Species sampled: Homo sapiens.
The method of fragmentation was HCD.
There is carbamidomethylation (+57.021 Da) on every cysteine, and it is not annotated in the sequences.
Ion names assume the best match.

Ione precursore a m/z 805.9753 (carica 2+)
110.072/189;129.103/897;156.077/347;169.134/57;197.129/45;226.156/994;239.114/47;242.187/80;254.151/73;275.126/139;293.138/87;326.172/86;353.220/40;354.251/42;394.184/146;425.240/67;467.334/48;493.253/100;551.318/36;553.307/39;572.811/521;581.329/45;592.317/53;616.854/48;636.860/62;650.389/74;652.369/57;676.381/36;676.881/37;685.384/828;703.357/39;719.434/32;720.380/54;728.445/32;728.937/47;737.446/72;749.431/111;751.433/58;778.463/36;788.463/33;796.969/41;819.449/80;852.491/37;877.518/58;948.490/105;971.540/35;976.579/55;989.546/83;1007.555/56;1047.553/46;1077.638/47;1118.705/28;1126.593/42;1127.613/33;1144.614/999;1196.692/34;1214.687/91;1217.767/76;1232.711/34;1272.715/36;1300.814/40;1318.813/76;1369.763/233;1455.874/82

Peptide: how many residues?
14 amino acid residues.

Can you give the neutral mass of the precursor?
Applying (m/z − 1.00728) × 2 yields 1609.936 Da.

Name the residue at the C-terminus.
The residue is histidine (H).

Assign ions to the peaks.
156.077 [y1], 293.138 [y2], 394.184 [y3], 493.253 [y4], 592.317 [y5], 720.380 [y6], 819.449 [y7], 948.490 [y8], 1047.553 [y9], 1144.614 [y10], 572.811 [y10++], 1272.715 [y11], 636.860 [y11++], 1369.763 [y12], 685.384 [y12++], 749.431 [y13++], 242.187 [b2], 467.334 [b4], 1118.705 [b10], 1217.767 [b11], 1318.813 [b12], 1455.874 [b13], 728.445 [b13++], 275.126 [y2-H2O], 703.357 [y6-NH3], 1126.593 [y10-H2O], 676.381 [y12-H2O++], 1300.814 [b12-H2O], 719.434 [b13-H2O++], 796.969 [precursor-H2O++], 169.134 [int. PV-CO], 197.129 [int. PV], 226.156 [int. KP], 239.114 [int. TH], 326.172 [int. PVE], 354.251 [int. KPK], 425.240 [int. PVEV], 551.318 [int. PKPVE], 650.389 [int. PKPVEV], 652.369 [int. PVEVQV], 110.072 [imm(H)], 676.881 [y12-H2O++ iso1]

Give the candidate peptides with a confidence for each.
* IKPKPVEVQVVTHH, firm, 99%

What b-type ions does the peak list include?
b2, b4, b10, b11, b12 and b13.